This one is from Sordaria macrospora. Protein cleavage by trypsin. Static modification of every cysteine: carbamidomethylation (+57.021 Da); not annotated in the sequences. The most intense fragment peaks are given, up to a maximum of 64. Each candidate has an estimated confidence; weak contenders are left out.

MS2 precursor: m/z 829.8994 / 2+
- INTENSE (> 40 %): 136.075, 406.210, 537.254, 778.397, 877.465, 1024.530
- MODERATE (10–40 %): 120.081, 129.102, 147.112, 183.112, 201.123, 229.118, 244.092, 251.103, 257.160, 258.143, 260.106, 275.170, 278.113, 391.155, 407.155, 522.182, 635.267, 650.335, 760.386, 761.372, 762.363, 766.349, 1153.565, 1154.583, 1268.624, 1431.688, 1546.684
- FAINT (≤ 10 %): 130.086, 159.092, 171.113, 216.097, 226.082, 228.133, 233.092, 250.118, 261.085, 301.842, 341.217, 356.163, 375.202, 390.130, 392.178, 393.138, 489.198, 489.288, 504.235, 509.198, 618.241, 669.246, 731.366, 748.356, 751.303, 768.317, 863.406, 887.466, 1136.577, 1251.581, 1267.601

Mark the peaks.
y1 = 147.112 | y2 = 275.170 | y3 = 406.210 | y4 = 537.254 | y5 = 650.335 | y6 = 778.397 | y7 = 877.465 | y8 = 1024.530 | y9 = 1153.565 | y10 = 1267.601 | b2 = 229.118 | b3 = 392.178 | b5 = 635.267 | y1-H2O = 129.102 | y1-NH3 = 130.086 | y2-H2O = 257.160 | y2-NH3 = 258.143 | y6-NH3 = 761.372 | b4-NH3 = 489.198 | b5-NH3 = 618.241 | b7-H2O = 863.406 | a2 = 201.123 | int(NE-CO) = 216.097 | int(NE-H2O) = 226.082 | int(VQ) = 228.133 | int(NE) = 244.092 | int(YN-CO) = 250.118 | int(MQ) = 260.106 | int(YN) = 278.113 | int(VQL) = 341.217 | int(FVQ) = 375.202 | int(DYN) = 393.138 | int(YNE) = 407.155 | int(DYNE) = 522.182 | imm(F) = 120.081 | imm(Y) = 136.075

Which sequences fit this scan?
IDYNEFVQLMMQK
Conf.: 0.99

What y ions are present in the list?
y1, y2, y3, y4, y5, y6, y7, y8, y9 and y10.

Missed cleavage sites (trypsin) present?
Zero missed sites.